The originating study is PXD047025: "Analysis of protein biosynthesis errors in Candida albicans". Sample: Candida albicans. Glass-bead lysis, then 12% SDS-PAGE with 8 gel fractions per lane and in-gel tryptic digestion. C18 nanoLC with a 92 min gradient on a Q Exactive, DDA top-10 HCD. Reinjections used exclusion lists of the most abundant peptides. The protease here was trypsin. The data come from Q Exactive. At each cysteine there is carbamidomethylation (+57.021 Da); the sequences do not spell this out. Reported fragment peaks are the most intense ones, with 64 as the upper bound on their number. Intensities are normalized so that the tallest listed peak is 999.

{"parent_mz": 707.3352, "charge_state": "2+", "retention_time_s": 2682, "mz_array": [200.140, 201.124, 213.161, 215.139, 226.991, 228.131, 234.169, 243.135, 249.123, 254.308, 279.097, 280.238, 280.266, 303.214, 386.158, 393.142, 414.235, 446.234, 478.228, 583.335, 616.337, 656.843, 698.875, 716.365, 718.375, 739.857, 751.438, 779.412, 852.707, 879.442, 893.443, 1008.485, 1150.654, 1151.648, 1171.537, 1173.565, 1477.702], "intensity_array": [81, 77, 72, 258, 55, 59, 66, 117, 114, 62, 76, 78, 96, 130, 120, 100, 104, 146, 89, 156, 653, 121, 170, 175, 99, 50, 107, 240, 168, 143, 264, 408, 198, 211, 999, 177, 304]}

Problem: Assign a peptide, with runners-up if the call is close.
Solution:
- EIYDNYGLEAAR [very high]

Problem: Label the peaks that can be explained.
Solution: 446.234 y4+; 616.337 y6+; 779.412 y7+; 893.443 y8+; 1008.485 y9+; 1171.537 y10+; 243.135 b2+; 215.139 a2+; 279.097 internal-YD; 393.142 internal-YDN

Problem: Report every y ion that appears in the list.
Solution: y4, y6, y7, y8, y9 and y10.